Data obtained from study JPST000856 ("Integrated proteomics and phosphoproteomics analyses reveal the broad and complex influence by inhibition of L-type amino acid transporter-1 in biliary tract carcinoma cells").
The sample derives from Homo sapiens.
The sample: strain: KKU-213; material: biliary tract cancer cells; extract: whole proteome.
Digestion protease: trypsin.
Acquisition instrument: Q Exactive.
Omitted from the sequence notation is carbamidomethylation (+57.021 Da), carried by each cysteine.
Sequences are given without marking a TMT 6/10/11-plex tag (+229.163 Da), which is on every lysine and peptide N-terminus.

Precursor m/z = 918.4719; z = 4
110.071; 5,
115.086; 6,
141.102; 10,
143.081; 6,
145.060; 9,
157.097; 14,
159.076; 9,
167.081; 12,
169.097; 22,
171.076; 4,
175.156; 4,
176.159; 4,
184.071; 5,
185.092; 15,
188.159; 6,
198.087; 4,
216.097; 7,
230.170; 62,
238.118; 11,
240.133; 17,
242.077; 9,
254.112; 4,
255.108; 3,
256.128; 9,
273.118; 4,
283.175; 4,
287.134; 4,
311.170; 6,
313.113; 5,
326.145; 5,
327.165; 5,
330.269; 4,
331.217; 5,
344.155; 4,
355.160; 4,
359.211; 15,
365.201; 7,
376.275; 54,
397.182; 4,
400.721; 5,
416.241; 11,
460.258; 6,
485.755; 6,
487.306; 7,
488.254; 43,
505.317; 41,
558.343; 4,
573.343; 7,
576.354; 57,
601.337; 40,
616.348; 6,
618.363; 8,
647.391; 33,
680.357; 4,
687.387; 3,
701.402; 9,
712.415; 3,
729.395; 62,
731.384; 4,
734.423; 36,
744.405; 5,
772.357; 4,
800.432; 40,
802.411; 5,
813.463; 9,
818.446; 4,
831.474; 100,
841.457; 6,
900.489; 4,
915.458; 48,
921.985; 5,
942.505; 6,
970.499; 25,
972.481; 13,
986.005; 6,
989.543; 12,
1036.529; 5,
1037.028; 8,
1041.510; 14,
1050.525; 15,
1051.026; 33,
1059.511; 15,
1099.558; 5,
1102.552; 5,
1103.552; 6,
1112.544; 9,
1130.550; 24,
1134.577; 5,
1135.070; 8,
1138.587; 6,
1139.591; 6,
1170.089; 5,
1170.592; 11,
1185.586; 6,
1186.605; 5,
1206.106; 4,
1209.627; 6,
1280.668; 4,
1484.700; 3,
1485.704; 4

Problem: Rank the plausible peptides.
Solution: EELQAN(+0.98)GSAPAADKEEPAAAGSGAASPSAAEK (confidence 99%)

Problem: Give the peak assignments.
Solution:
| m/z | ion |
|---|---|
| 115.086 | int. AA-CO |
| 141.102 | int. AP-CO |
| 143.081 | int. AA |
| 145.060 | int. GS |
| 157.097 | int. SP-CO |
| 159.076 | int. SA |
| 167.081 | int. SP-H2O |
| 169.097 | int. AP |
| 185.092 | int. SP |
| 198.087 | int. GSA-H2O |
| 216.097 | int. GSA |
| 230.170 | tag ion |
| 238.118 | int. SAP-H2O |
| 240.133 | int. APA |
| 256.128 | int. SAP |
| 273.118 | int. AGSG |
| 287.134 | int. AAGS |
| 311.170 | int. APAA |
| 327.165 | int. SAPA |
| 331.217 | a1 |
| 355.160 | int. PAAD |
| 359.211 | b1 |
| 376.275 | y1 |
| 416.241 | y6^2 |
| 460.258 | a2 |
| 487.306 | y2-H2O |
| 488.254 | b2 |
| 505.317 | y2 |
| 558.343 | y3-H2O |
| 573.343 | a3 |
| 576.354 | y3 |
| 601.337 | b3 |
| 616.348 | int. KEE |
| 647.391 | y4 |
| 701.402 | a4 |
| 712.415 | int. PAADK |
| 729.395 | b4 |
| 734.423 | y5 |
| 800.432 | b5 |
| 813.463 | y6-H2O |
| 831.474 | y6 |
| 841.457 | int. PAADKE |
| 900.489 | y7-H2O |
| 915.458 | b6 |
| 972.481 | b7 |
| 986.005 | b15^2 |
| 989.543 | y8 |
| 1041.510 | b8-H2O |
| 1050.525 | b16^2 |
| 1051.026 | b16^2 13C |
| 1059.511 | b8 |
| 1102.552 | a9 |
| 1103.552 | a9 13C |
| 1112.544 | b9-H2O |
| 1130.550 | b9 |
| 1134.577 | b18^2 |
| 1135.070 | b18^2 13C |
| 1170.089 | b19^2 |
| 1170.592 | b19^2 13C |
| 1484.700 | b13 |
| 1485.704 | b13 13C |

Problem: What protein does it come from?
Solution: Myristoylated alanine-rich C-kinase substrate (MARCKS, P29966), residues 56 to 87.